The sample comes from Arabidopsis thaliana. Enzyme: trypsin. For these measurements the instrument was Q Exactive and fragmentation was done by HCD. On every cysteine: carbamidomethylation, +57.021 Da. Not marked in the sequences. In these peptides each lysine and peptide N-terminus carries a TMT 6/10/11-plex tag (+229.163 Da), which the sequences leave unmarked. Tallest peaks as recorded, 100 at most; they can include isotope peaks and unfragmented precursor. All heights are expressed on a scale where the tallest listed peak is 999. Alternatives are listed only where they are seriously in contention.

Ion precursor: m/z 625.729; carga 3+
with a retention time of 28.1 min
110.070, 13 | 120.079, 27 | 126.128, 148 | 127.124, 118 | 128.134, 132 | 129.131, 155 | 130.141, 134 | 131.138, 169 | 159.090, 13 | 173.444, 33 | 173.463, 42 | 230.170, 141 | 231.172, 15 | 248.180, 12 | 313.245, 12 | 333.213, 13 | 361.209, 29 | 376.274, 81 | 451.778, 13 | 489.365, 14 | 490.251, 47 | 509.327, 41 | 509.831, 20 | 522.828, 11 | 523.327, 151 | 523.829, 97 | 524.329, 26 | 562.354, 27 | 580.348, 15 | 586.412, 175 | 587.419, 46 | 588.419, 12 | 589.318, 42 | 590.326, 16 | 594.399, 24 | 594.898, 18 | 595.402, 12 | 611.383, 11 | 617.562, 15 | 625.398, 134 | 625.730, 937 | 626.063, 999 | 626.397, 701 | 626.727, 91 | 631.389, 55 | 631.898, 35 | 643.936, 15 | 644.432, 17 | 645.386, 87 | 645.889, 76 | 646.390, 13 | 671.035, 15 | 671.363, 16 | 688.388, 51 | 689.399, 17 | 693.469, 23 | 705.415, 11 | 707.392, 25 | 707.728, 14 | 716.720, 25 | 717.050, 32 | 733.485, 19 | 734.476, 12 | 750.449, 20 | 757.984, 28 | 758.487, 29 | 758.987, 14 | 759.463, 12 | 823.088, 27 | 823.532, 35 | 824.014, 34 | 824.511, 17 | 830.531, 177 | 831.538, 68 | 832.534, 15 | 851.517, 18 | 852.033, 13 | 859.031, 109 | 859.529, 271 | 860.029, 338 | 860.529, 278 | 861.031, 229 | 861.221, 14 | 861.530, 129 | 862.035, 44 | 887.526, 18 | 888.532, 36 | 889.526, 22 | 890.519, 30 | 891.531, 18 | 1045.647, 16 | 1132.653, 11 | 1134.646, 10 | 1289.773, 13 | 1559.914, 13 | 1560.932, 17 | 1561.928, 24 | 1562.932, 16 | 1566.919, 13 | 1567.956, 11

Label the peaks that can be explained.
376.27 [y1 +K], 489.37 [y2 +L], 586.41 [y3 +P], 733.49 [y4 +F], 830.53 [y5 +P], 594.40 [y6(2+) +K], 643.94 [y7(2+) +V], 693.47 [y8(2+) +V], 757.98 [y9(2+) +E], 361.21 [b1 +M], 490.25 [b2 +E], 589.32 [b3 +V], 688.39 [b4 +V], 1045.65 [b5 +K], 523.33 [b5(2+)], 1289.77 [b7 +PF], 645.39 [b7(2+)], 750.45 [b9(2+) +PL], 333.21 [a1], 625.73 [p(3+)], 120.08 [Imm-F], 230.17 [intact tag], 126.13 [tag reporter], 127.12 [tag reporter], 128.13 [tag reporter], 129.13 [tag reporter], 130.14 [tag reporter], 131.14 [tag reporter], 231.17 [intact tag iso1], 523.83 [b5(2+) iso1], 524.33 [b5(2+) iso2], 587.42 [y3 iso1], 588.42 [y3 iso2], 590.33 [b3 iso1], 594.90 [y6(2+) iso1], 595.40 [y6(2+) iso2], 626.06 [p(3+) iso1], 626.40 [p(3+) iso2], 626.73 [p(3+) iso3], 644.43 [y7(2+) iso1], 645.89 [b7(2+) iso1], 646.39 [b7(2+) iso2], 758.49 [y9(2+) iso1], 758.99 [y9(2+) iso2], 831.54 [y5 iso1]

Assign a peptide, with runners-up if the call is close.
MEVVKPFPLK, 99%

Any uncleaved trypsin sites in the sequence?
It has none.

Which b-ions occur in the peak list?
b1, b2, b3, b4, b5, b7 and b9.

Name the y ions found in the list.
y1, y2, y3, y4, y5, y6, y7, y8 and y9.